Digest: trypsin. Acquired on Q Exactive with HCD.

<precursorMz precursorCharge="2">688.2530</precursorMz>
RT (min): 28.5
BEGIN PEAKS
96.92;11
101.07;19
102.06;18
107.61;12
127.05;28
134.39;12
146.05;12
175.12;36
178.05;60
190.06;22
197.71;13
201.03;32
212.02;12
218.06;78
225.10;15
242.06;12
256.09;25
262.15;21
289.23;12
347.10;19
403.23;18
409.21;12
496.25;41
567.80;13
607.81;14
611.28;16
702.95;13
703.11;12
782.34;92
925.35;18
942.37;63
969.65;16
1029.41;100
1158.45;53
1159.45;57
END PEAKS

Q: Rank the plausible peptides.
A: GC(cam)ESC(cam)GNDSFSR (0.99)

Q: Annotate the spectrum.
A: {"102.06": "E immonium", "175.12": "y1", "190.06": "a2", "218.06": "b2", "262.15": "y2", "347.10": "b3", "409.21": "y3", "496.25": "y4", "611.28": "y5", "782.34": "y7", "925.35": "y8-NH3", "942.37": "y8", "1029.41": "y9", "1158.45": "y10", "1159.45": "y10 M+1"}